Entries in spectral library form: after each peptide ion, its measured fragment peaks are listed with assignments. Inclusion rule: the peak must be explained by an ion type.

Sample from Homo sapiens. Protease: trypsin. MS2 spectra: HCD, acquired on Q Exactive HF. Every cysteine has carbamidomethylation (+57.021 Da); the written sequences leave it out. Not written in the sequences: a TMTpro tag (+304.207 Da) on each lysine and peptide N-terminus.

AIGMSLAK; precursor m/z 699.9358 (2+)
305.2146;65 [tag ion]
348.2563;22 [a1]
376.2519;87 [b1]
451.3203;100 [y1]
461.3409;12 [a2]
489.3361;74 [b2]
522.3577;36 [y2]
546.3589;25 [b3]
635.4442;13 [y3]
649.4030;8 [a4]
677.3998;29 [b4]
722.4748;27 [y4]
736.4359;5 [a5]
746.4164;7 [b5-H2O]
764.4300;33 [b5]
853.5099;9 [y5]
859.5030;9 [b6-H2O]
877.5151;20 [b6]
910.5348;45 [y6]
948.5493;30 [b7]
1023.6190;21 [y7]
Probability: 99%

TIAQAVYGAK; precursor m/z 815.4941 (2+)
136.0761;4 [immonium Y]
200.1029;5 [internal AQ]
271.1399;6 [internal AQA]
299.1720;2 [internal QAV]
305.2143;34 [tag ion]
313.1870;3 [internal IAQ]
370.2086;3 [internal AQAV]
378.2667;11 [a1]
384.2250;4 [internal IAQA]
406.2621;86 [b1]
451.3199;68 [y1]
491.3510;15 [a2]
501.3359;13 [b2-H2O]
519.3464;55 [b2]
522.3574;28 [y2]
562.3896;7 [a3]
579.3789;75 [y3]
590.3836;61 [b3]
690.4482;12 [a4]
718.4424;83 [b4]
742.4424;93 [y4]
761.4847;10 [a5]
771.4702;3 [b5-H2O]
789.4797;100 [b5]
806.4913;5 [precursor-H2O^2+]
806.9864;7 [precursor-NH3^2+]
841.5108;39 [y5]
860.5541;10 [a6]
871.5244;3 [b6-NH3]
888.5481;82 [b6]
912.5483;33 [y6]
1034.5906;2 [b7-NH3]
1040.6079;13 [y7]
1051.6125;32 [b7]
1108.6326;20 [b8]
1111.6434;23 [y8]
1151.6718;2 [a9]
1179.6709;14 [b9]
1224.7274;10 [y9]
Probability: 99%

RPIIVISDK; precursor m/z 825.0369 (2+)
305.2144;20 [tag ion]
324.2289;4 [internal PII]
423.2972;3 [internal PIIV]
451.3204;71 [y1]
461.3159;48 [b1]
541.3439;3 [b2-NH3]
566.3470;8 [y2]
599.8779;5 [b8^2+]
643.4575;3 [a3]
653.3804;22 [y3]
654.4323;6 [b3-NH3]
671.4518;3 [b3]
756.5456;4 [a4]
766.4642;11 [y4]
767.5128;5 [b4-NH3]
784.5388;4 [b4]
816.0353;7 [precursor-H2O^2+]
816.5238;35 [precursor-NH3^2+]
855.6121;3 [a5]
865.5334;6 [y5]
883.6046;7 [b5]
968.6981;5 [a6]
978.6196;4 [y6]
979.6591;5 [b6-NH3]
996.6931;7 [b6]
1055.7312;3 [a7]
1083.7297;4 [b7]
1181.7250;5 [b8-NH3]
1188.7549;22 [y8]
1198.7501;100 [b8]
Probability: 99%

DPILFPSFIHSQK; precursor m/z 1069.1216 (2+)
101.0714;3 [immonium Q]
110.0717;17 [immonium H]
120.0811;18 [immonium F]
167.0823;2 [internal PS-H2O]
185.0920;2 [internal PS]
207.1136;2 [internal SF-CO]
211.1443;6 [internal PI]
235.1075;2 [internal SF]
305.2141;14 [tag ion]
324.2278;5 [internal PIL]
392.2482;3 [a1]
420.2415;100 [b1]
451.3203;20 [y1]
517.2955;6 [b2]
562.3507;3 [y2-NH3]
579.3800;10 [y2]
582.3027;5 [internal PSFIH]
602.3845;12 [a3]
624.3606;2 [y8^2+]
630.3782;26 [b3]
648.3993;2 [y3-H2O]
666.4116;29 [y3]
669.3388;2 [internal PSFIHS]
715.4677;8 [a4]
743.4633;33 [b4]
785.4593;4 [y4-H2O]
802.4589;2 [y11-NH3^2+]
803.4700;27 [y4]
859.5026;4 [y12^2+]
862.5371;7 [a5]
890.5322;21 [b5]
916.5547;7 [y5]
1060.1191;2 [precursor-H2O^2+]
1063.6184;4 [y6]
1150.6559;3 [y7]
1229.7059;4 [y8-H2O]
1247.7090;27 [y8]
1334.7712;2 [b9]
1394.7784;12 [y9]
1507.8530;5 [y10]
1717.9960;17 [y12]
Probability: 99%